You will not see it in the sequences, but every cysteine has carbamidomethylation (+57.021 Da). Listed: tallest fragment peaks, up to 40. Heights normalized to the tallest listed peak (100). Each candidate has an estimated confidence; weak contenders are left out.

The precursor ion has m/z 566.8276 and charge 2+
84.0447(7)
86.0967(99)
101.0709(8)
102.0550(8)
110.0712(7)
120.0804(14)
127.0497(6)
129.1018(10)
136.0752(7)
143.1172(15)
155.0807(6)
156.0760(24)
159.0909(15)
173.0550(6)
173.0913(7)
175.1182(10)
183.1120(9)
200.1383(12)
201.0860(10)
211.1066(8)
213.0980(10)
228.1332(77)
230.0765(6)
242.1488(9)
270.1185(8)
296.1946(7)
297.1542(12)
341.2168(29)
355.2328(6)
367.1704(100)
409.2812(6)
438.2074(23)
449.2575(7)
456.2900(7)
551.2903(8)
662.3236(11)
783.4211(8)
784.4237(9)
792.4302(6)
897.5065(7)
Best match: LNLLQLAPGGH (near certain)
Mods: none; Elemental formula: C51H85N15O14; Precursor mass error: +0.5 ppm; Intensity explained: 71%; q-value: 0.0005
Peak identities: 84.0447 (imm Q-NH3); 86.0967 (imm L/I); 101.0709 (imm Q); 110.0712 (imm H); 155.0807 (internal PG); 156.0760 (y1+); 200.1383 (a2+); 211.1066 (b2-NH3+); 213.0980 (y2+); 228.1332 (b2+); 242.1488 (internal LQ); 270.1185 (y3+); 341.2168 (b3+); 355.2328 (internal LLQ); 367.1704 (y4+); 438.2074 (y5+); 551.2903 (y6+); 662.3236 (y7-NH3+); 792.4302 (y8+)

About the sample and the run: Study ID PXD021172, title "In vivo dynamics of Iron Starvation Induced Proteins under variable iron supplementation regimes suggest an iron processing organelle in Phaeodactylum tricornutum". organism=Phaeodactylum tricornutum. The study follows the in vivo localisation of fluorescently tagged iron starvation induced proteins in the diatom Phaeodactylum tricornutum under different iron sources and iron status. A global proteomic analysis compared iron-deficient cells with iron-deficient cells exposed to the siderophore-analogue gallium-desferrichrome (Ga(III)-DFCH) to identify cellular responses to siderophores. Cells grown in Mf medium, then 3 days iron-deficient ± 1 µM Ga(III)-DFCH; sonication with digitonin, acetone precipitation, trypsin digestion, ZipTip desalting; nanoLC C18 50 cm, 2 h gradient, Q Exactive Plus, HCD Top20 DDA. The sample: material: cells. Enzymatic digestion was performed using trypsin. Mass spectrometer used: Q Exactive Plus.